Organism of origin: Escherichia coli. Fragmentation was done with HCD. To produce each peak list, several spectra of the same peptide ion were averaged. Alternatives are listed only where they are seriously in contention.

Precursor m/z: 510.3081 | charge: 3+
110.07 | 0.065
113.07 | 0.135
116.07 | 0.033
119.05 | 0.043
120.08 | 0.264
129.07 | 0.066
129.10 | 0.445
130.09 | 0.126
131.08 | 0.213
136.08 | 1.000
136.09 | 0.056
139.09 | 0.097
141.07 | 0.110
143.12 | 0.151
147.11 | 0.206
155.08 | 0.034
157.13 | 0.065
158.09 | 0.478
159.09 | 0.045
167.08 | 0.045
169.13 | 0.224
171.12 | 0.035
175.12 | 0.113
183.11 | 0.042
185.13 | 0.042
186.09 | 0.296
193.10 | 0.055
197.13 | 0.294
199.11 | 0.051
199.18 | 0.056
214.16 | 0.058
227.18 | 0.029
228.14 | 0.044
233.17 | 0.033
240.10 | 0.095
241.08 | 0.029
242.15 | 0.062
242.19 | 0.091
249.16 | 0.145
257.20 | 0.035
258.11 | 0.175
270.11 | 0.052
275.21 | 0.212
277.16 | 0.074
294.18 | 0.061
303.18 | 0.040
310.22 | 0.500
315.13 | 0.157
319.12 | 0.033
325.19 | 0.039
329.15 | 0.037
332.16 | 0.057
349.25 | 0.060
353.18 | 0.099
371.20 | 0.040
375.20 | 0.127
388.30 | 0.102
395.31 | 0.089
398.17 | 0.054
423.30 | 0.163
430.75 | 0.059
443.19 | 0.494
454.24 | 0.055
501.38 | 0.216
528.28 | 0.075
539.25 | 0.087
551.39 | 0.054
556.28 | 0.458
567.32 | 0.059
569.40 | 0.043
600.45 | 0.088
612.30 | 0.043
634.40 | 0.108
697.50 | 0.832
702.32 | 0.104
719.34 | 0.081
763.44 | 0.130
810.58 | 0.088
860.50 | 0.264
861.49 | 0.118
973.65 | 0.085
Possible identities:
  [+57.0215]-GAEQIYIPVLIKK, very high
Molecular formula: C72H121N17O19 | Protein: Tryptophanase (tnaA, P0A853) | Order not shown by the fragments: G1-A2
Peak labels: y1 (147.11); y2 (275.21); y3 (388.30); y4 (501.38); y5 (600.45); y6 (697.50); y6 2+ (349.25); y7 (810.58); y8 (973.65); b2 (186.09); b3 (315.13); b4 (443.19); b5 (556.28); b6 (719.34); y1-H2O (129.10); y1-NH3 (130.09); y2-H2O (257.20); b5-NH3 (539.25); b6-NH3 (702.32); a2 (158.09); a5 (528.28); int. PV-CO (169.13); int. PV (197.13); int. LI-CO (199.18); int. QI-CO (214.16); int. LI (227.18); int. EQ-H2O (240.10); int. QI (242.15); int. IK (242.19); int. IY-CO (249.16); int. EQ (258.11); int. IY (277.16); int. IPV (310.22); int. AEQ (329.15); int. EQI-H2O (353.18); int. EQI (371.20); int. IPVL (423.30); int. PVLIK (551.39); imm(Y) (136.08); a2 isotope (159.09)